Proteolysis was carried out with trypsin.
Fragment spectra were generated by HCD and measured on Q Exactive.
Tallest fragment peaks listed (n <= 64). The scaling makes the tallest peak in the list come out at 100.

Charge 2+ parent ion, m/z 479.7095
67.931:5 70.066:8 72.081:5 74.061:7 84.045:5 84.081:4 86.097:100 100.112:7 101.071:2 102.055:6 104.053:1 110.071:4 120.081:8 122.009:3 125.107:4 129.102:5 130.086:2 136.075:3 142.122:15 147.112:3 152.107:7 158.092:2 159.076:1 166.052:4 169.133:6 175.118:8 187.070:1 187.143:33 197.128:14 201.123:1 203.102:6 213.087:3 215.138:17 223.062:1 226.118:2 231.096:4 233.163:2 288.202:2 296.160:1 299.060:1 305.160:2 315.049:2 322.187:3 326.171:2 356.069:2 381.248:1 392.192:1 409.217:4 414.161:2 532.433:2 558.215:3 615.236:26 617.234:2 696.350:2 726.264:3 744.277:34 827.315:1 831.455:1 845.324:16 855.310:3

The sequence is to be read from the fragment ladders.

For the precursor at m/z 479.7095 in charge state 2+, the neutral mass is 957.404 Da.

y ions read from the C-terminal end; the starting point is water plus a proton (19.018):
y1 175.118: +156.100 = R
y2 322.187: +147.069 = F
y3 409.217: +87.030 = S
y4 558.215: +148.998 = C(+45.99)
y5 615.236: +57.021 = G
y6 744.277: +129.041 = E
y7 845.324: +101.047 = T
Between the last y ion and the whole peptide (MH+): 113.09 = L/I

The spectrum matches LTEGC[Methylthio]SFR, whose calculated mass is 957.405 Da. Note that the steps do not separate L from I.

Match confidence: 99%
Assigned peaks: imm(T) = 74.061; imm(E-H2O) = 84.045; imm(L/I) = 86.097; imm(E) = 102.055; imm(F) = 120.081; y1-NH3 = 158.092; int. EG-CO = 159.076; y1 = 175.118; int. EG = 187.070; a2 = 187.143; b2-H2O = 197.128; int. TE-CO = 203.102; int. TE-H2O = 213.087; b2 = 215.138; int. TE = 231.096; y2-NH3 = 305.160; y2 = 322.187; b3-H2O = 326.171; y3-NH3 = 392.192; y3 = 409.217; y7-H2O++ = 414.161; y4 = 558.215; y5 = 615.236; y6-H2O = 726.264; y6 = 744.277; y7-H2O = 827.315; y7 = 845.324